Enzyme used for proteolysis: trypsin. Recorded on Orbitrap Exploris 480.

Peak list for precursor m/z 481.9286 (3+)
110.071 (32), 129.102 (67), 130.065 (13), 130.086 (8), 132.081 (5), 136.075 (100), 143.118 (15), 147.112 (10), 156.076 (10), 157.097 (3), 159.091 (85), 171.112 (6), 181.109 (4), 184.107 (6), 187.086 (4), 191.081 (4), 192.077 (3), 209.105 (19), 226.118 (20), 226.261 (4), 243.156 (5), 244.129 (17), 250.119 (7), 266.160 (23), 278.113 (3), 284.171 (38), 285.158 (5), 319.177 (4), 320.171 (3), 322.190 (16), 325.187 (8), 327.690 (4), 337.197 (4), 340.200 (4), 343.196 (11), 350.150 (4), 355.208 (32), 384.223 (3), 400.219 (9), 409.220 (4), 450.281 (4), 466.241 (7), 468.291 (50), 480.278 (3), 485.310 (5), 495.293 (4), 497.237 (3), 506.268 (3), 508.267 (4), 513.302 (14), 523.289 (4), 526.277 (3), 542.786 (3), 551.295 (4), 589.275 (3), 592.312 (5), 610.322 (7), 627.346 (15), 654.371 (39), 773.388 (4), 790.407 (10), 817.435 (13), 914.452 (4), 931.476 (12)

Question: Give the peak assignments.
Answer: {"110.071": "Imm-H", "129.102": "y1-H2O+", "130.086": "y1-NH3+", "136.075": "Imm-Y", "143.118": "int. GI-CO", "147.112": "y1+", "157.097": "int. VG", "159.091": "Imm-W", "171.112": "int. GI", "226.118": "b2-H2O+", "244.129": "b2+", "250.119": "int. NY-CO", "266.160": "y2-H2O+", "278.113": "int. NY", "284.171": "y2+", "319.177": "y5-NH3++", "325.187": "b3-H2O+", "327.690": "y5++", "337.197": "y3-H2O+", "343.196": "b3+", "350.150": "int. YW", "355.208": "y3+", "384.223": "int. VGIN", "400.219": "b4+", "409.220": "y6++", "450.281": "y4-H2O+", "466.241": "y7++", "468.291": "y4+", "485.310": "a5+", "495.293": "b5-H2O+", "508.267": "int. WLAH", "513.302": "b5+", "542.786": "y9-NH3++", "551.295": "y9++", "592.312": "y10-NH3++", "610.322": "b6-NH3+", "627.346": "b6+", "654.371": "y5+", "773.388": "b7-NH3+", "790.407": "b7+", "817.435": "y6+", "914.452": "y7-NH3+", "931.476": "y7+"}

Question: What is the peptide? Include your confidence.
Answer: DKVGINYWLAHK
Chance of being right: 0.99

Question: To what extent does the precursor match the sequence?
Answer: Theory gives m/z 481.9296; the error is then -2.1 ppm.